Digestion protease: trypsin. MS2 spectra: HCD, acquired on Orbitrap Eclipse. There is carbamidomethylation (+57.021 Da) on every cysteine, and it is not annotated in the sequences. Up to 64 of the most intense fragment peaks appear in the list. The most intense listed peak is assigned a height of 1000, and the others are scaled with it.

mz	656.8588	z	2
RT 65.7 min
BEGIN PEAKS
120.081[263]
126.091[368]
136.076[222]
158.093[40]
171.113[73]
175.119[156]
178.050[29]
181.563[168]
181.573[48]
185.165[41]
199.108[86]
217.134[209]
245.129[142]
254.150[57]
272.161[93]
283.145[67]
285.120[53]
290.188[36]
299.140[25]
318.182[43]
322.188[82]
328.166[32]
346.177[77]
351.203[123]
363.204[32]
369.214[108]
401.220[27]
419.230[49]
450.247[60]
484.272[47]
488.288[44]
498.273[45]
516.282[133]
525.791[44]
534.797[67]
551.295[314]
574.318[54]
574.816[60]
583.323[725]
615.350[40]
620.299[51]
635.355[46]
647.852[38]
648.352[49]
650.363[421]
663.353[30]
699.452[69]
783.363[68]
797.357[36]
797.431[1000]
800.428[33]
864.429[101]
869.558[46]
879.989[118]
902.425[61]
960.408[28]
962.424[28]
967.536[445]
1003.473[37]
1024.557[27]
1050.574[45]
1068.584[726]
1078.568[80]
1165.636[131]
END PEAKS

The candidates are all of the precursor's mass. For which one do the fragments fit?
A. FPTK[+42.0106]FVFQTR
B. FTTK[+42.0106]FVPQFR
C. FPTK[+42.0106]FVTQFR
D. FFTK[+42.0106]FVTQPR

C, peptide FPTK[+42.0106]FVTQFR. b and y ions matched: 14 for A, 5 for B, 16 for C and 3 for D.

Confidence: 0.99
Ions assigned:
m/z 120.081: Imm-F
m/z 126.091: Imm-K(ac)-NH3
m/z 158.093: y1-NH3
m/z 171.113: int(PT-CO)
m/z 175.119: y1
m/z 199.108: int(PT)
m/z 217.134: a2
m/z 245.129: b2
m/z 254.150: int(TK[+42.0106]-H2O)
m/z 272.161: int(TK[+42.0106])
m/z 318.182: a3
m/z 322.188: y2
m/z 328.166: b3-H2O
m/z 346.177: b3
m/z 351.203: int(PTK[+42.0106]-H2O)
m/z 369.214: int(PTK[+42.0106])
m/z 401.220: int(TK[+42.0106]F-H2O)
m/z 419.230: int(TK[+42.0106]F)
m/z 450.247: y3
m/z 484.272: y7(2+)
m/z 488.288: a4
m/z 498.273: b4-H2O
m/z 516.282: b4
m/z 525.791: y8-H2O(2+)
m/z 534.797: y8(2+)
m/z 551.295: y4
m/z 574.318: y9-H2O(2+)
m/z 574.816: y9-H2O(2+) M+1
m/z 583.323: y9(2+)
m/z 615.350: int(PTK[+42.0106]FV)
m/z 635.355: a5
m/z 647.852: parent-H2O(2+)
m/z 648.352: parent-H2O(2+) M+1
m/z 650.363: y5
m/z 663.353: b5
m/z 797.431: y6
m/z 967.536: y7
m/z 1050.574: y8-H2O
m/z 1068.584: y8
m/z 1165.636: y9